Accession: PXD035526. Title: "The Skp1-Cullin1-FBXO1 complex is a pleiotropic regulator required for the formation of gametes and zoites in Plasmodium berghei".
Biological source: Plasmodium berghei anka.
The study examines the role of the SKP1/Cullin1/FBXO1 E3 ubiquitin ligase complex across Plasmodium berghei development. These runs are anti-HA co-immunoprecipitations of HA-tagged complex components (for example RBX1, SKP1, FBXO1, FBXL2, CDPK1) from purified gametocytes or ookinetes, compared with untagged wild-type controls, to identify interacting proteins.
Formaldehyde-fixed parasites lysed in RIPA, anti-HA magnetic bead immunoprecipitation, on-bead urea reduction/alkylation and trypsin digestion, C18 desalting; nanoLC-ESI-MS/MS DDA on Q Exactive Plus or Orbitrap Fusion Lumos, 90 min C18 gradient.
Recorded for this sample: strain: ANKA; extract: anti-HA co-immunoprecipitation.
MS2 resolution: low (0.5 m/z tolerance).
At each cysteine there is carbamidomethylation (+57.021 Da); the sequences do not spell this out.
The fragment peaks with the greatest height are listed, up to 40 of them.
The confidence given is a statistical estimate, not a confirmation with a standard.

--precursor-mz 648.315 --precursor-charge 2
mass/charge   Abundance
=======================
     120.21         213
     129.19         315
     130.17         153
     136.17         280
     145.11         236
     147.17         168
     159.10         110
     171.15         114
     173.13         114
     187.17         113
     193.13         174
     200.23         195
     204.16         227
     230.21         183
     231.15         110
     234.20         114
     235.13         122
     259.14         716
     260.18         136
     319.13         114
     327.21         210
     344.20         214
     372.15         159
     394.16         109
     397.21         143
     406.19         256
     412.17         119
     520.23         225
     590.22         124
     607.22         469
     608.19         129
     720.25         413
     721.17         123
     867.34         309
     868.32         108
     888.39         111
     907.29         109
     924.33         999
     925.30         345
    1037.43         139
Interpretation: SGNIGFLSNSN[+0.9840]GK [99%]
Modified residues: deamidation on N11
Chemical formula: C54H86N16O21
Matched intensity: 71%
Marked peaks: 120.21: immonium F, 129.19: y1-H2O, 145.11: b2, 147.17: y1, 187.17: y2-NH3, 204.16: y2, 259.14: b3, 319.13: y3, 344.20: a4, 372.15: b4, 406.19: y4, 412.17: b5-NH3, 520.23: y5, 590.22: y6-NH3, 607.22: y6, 608.19: y6 iso1, 720.25: y7, 721.17: y7 iso1, 867.34: y8, 868.32: y8 iso1, 924.33: y9, 925.30: y9 iso1, 1037.43: y10